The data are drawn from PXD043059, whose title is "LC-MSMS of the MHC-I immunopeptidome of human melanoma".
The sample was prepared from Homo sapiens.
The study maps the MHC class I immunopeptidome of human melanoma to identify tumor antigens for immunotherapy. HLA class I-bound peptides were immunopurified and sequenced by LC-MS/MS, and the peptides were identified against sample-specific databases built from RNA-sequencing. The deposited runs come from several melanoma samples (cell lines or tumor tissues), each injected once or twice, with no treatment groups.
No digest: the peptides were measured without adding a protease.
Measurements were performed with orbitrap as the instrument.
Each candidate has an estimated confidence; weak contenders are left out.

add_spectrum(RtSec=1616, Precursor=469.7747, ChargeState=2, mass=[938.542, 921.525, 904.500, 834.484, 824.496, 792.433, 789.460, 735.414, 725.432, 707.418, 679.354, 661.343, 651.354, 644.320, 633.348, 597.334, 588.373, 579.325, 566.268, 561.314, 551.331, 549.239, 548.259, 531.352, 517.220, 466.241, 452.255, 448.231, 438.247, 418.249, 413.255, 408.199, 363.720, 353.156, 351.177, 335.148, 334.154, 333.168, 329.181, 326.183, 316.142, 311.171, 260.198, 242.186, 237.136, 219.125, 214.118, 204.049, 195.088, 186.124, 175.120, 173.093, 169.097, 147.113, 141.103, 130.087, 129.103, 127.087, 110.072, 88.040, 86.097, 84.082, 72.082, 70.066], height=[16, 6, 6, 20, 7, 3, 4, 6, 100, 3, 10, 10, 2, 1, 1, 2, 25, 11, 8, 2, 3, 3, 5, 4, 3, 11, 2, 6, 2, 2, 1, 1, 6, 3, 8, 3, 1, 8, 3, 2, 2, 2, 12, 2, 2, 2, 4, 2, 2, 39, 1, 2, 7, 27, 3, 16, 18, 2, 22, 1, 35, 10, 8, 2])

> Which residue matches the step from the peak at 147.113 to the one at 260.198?
Measured gap 113.085 versus residue mass 113.084: a match to leucine or isoleucine (L/I).

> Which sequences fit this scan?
{"NVHGGTILK": "99%"}

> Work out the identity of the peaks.
72.082 is V immonium | 84.082 is K-NH3 immonium | 86.097 is L/I immonium | 110.072 is H immonium | 129.103 is y(1)-H2O | 130.087 is y(1)-NH3 | 147.113 is y(1) | 186.124 is a(2) | 195.088 is int(HG) | 214.118 is b(2) | 237.136 is int(VH) | 242.186 is y(2)-H2O | 260.198 is y(2) | 329.181 is int(GGTI) | 333.168 is b(3)-H2O | 334.154 is b(3)-NH3 | 351.177 is b(3) | 353.156 is int(HGGT) | 408.199 is b(4) | 531.352 is y(5) | 548.259 is b(6)-H2O | 549.239 is b(6)-NH3 | 566.268 is b(6) | 588.373 is y(6) | 651.354 is a(7) | 661.343 is b(7)-H2O | 679.354 is b(7) | 707.418 is y(7)-H2O | 725.432 is y(7) | 792.433 is b(8) | 824.496 is y(8) | 938.542 is precursor

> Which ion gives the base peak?
The ion observed at m/z 725.432 is y(7). It represents the last 7 residues (HGGTILK), charge 1+.